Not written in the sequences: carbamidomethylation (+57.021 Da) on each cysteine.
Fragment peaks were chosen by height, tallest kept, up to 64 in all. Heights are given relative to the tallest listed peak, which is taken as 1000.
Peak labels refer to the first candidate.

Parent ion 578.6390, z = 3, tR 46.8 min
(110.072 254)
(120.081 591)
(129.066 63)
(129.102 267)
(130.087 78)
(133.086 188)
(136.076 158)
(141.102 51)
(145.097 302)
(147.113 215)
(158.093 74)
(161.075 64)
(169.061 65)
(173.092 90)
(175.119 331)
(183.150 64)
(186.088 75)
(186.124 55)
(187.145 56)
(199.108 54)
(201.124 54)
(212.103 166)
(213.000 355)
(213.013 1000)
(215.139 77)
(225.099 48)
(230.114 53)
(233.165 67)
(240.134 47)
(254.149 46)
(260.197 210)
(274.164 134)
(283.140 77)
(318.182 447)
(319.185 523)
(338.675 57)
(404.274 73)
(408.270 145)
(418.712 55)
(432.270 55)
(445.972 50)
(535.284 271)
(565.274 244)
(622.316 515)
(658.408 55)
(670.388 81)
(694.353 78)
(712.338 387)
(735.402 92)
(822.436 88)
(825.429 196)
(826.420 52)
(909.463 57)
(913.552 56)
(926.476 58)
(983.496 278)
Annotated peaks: 175.12 = y(1) +R | 535.28 = y(5) | 622.32 = y(6) +S | 735.40 = y(7) +L | 822.44 = y(8) +S | 909.46 = y(9) +S | 212.10 = b(2) +NP | 283.14 = b(3) +A | 158.09 = y(1)-NH3 | 694.35 = b(7)-H2O
Match: NPALQTSLSSLSSSVSR
Confidence: firm
Modifications: none
Calculated monoisotopic mass: 1732.8955 Da
Precursor error: -0.2 ppm
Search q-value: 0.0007
Species: Homo sapiens
Another precursor seems to contribute: TAGTLFGEGFR, charge 2, m/z 578.29; its peaks: 173.09 = b(2) | 230.11 = b(3) | 565.27 = y(5) | 712.34 = y(6) | 825.43 = y(7) | 926.48 = y(8) | 983.50 = y(9)

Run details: Monoclonal antibodies were used to immunoprecipitate their target proteins from cell culture extracts, maize or zebrafish tissue lysates. The specific bands, identified by comparison with a negative antibody control on SDS-PAGE and Western blot, were excised and analysed by LC-MS/MS to identify the antigen. Experimental condition: material: SDS-PAGE gel band of immunoprecipitate; treatment: immunoprecipitation with monoclonal antibody; extract: antibody pull-down, in-gel digest. The protease here was trypsin. Dissociation method: HCD.